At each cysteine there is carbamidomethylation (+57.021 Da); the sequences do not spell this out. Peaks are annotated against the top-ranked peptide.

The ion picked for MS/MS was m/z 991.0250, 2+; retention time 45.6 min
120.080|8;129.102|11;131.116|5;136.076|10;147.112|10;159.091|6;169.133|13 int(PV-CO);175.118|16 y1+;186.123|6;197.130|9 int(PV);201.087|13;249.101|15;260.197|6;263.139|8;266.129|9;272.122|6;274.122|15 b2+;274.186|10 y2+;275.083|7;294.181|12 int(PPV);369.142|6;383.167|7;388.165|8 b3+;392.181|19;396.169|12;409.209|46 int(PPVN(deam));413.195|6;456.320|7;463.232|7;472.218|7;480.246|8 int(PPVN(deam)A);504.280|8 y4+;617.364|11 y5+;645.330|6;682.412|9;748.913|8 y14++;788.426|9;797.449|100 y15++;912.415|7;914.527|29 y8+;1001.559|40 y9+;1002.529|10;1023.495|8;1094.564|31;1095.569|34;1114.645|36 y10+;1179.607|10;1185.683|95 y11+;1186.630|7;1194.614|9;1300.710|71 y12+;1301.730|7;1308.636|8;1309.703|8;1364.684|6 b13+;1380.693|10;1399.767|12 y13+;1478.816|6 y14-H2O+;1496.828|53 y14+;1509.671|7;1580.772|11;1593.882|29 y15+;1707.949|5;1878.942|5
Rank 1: LCNPPVN(deam)AISPTVITEVR
Probability: 0.99
Lower-ranked matches: none found
Chemical formula: C86H145N23O28S | Species: Mus musculus

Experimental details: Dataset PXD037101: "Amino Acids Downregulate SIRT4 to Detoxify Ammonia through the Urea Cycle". Sample species: Mus musculus. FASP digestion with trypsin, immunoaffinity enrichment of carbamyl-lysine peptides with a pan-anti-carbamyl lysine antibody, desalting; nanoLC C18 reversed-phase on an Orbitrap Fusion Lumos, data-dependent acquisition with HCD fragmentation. Conditions of this sample: material: liver; extract: carbamyl-lysine peptide immunoenrichment. Proteolysis: trypsin. The instrument in this experiment was Orbitrap Fusion Lumos; ions were fragmented by HCD.